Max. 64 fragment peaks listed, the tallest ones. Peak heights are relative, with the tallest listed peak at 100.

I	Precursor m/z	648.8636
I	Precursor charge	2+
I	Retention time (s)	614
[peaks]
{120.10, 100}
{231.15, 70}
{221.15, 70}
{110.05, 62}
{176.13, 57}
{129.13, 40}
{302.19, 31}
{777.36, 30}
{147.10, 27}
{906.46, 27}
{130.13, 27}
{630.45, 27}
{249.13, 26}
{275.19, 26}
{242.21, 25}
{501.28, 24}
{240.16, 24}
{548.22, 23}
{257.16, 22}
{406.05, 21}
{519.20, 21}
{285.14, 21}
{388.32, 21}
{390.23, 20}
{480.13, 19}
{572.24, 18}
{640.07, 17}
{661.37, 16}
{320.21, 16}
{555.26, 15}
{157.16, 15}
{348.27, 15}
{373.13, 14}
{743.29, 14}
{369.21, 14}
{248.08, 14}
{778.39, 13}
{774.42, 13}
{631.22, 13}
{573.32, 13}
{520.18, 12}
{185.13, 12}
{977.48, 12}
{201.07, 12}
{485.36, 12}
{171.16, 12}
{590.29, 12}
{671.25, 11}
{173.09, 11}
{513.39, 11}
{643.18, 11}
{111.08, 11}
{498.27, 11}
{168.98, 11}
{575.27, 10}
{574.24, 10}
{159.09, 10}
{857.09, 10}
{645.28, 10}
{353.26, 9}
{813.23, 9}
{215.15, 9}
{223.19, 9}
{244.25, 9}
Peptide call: FTAAEFEILKK
Confidence: 99%
Molecular formula: C62H97N13O17 | Matched intensity: 39% | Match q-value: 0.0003 | Order not fixed by the main ion series: none
Fragment annotation: 129.13: y_1-18 | 147.10: y_1 | 221.15: a_2 | 231.15: b_2-18 | 249.13: b_2 | 257.16: y_2-18 | 275.19: y_2 | 302.19: b_3-18 | 320.21: b_3 | 373.13: b_4-18 | 388.32: y_3 | 501.28: y_4 | 575.27: y_10^2 | 630.45: y_5 | 640.07: prec-18^2 | 777.36: y_6 | 778.39: y_6 13C | 906.46: y_7 | 977.48: y_8

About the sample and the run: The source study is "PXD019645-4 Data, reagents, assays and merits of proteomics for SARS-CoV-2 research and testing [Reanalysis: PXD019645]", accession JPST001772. The enzyme used for digestion was trypsin. The mass spectrometer used for acquisition was Orbitrap Fusion Lumos. Expect fragment mass errors of up to 0.5 m/z.